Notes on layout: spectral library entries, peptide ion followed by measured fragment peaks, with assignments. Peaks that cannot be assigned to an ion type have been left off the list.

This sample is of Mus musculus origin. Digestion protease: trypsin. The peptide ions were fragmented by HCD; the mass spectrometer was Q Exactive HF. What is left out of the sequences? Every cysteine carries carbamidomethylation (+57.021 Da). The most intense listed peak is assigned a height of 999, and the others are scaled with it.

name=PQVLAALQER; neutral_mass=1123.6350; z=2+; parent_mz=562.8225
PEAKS
{157.133, 362}[LA-CO internal]  {175.118, 287}[y1]  {185.128, 219}[LA internal]  {198.123, 238}[a2]  {200.139, 70}[QV-CO internal]  {213.159, 39}[VL internal]
{226.118, 999}[b2]  {228.133, 51}[QV internal]  {325.186, 285}[b3]  {545.303, 88}[y4]  {616.340, 210}[y5]  {687.376, 403}[y6]
{800.459, 585}[y7]  {899.527, 666}[y8]  {1010.562, 95}[y9-NH3]  {1027.582, 155}[y9]
Reliability: confident

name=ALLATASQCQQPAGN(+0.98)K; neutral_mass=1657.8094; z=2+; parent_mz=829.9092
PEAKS
{129.102, 490}[y1-H2O]  {147.113, 196}[y1]  {185.127, 566}[b2]  {262.138, 137}[y2]  {298.213, 512}[b3]  {319.157, 137}[y3]
{487.248, 999}[y5]  {1118.475, 249}[y10]  {1189.526, 176}[y11]  {1290.554, 128}[y12]
Reliability: confident

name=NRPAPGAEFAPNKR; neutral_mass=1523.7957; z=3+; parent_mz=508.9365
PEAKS
{120.081, 999}[immonium F]  {169.096, 51}[PA internal]  {175.118, 450}[y1]  {212.102, 50}[PN internal]  {226.118, 78}[APG internal]  {254.124, 119}[b2-NH3]
{257.658, 177}[y4++]  {271.150, 76}[b2]  {293.174, 49}[y5++]  {417.252, 66}[y3]  {439.238, 307}[b4]  {497.281, 74}[y4-NH3]
{514.308, 757}[y4]  {585.345, 341}[y5]  {593.312, 409}[b6]  {636.354, 170}[a7]  {664.347, 272}[b7]  {732.410, 301}[y6]
{765.398, 160}[a8]  {793.392, 558}[b8]  {861.453, 58}[y7]
Reliability: confident